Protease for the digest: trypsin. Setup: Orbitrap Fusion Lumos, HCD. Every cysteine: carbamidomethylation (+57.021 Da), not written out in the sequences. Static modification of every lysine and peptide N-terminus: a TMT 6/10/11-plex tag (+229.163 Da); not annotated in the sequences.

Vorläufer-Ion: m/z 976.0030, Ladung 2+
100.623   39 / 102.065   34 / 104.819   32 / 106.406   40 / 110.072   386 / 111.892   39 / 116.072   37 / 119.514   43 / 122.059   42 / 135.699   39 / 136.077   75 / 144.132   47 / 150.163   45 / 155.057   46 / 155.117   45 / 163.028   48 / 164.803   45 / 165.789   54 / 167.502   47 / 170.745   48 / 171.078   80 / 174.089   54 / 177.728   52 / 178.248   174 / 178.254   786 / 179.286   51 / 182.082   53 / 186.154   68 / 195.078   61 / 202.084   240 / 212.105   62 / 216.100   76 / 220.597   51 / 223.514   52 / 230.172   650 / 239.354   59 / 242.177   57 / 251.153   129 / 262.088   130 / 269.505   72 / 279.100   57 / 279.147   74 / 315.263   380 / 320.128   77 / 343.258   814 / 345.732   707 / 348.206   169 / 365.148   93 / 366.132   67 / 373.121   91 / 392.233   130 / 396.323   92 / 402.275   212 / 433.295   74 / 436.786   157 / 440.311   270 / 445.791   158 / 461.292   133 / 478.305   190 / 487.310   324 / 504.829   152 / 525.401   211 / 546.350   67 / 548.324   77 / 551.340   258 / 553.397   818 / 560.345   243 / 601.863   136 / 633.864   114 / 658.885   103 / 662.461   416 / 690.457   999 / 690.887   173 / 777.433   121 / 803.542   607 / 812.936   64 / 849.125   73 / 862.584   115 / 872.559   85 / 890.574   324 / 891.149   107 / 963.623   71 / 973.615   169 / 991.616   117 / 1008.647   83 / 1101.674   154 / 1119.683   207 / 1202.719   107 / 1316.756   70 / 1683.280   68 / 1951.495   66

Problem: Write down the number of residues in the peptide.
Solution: The peptide is 15 residues long.

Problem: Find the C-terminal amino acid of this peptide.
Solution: Residue: tyrosine (Y).

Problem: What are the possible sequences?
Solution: LPLHLSTQM(+15.99)NSTNSY, confident, 99%

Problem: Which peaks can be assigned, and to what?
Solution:
182.08  y1
343.26  b1
440.31  b2
553.40  b3
690.46  b4
803.54  b5
890.57  b6
991.62  b7
1119.68  b8
560.35  b8^2+
633.86  b9^2+
690.89  b10^2+
365.15  y3-18
366.13  y3-17
872.56  b6-18
973.62  b7-18
487.31  b7-18^2+
1101.67  b8-18
551.34  b8-18^2+
1202.72  b9-64
315.26  a1
525.40  a3
662.46  a4
862.58  a6
963.62  a7
174.09  NS-28 internal
202.08  NS internal
216.10  TN internal
251.15  LH internal
262.09  M(+15.99)N internal
348.21  PLH internal
461.29  PLHL internal
548.32  PLHLS internal
110.07  H immonium
136.08  Y immonium
230.17  tag ion

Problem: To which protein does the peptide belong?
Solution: Peptidase U32 (Dhaf_3558, B8FQB5), residues 117 to 131.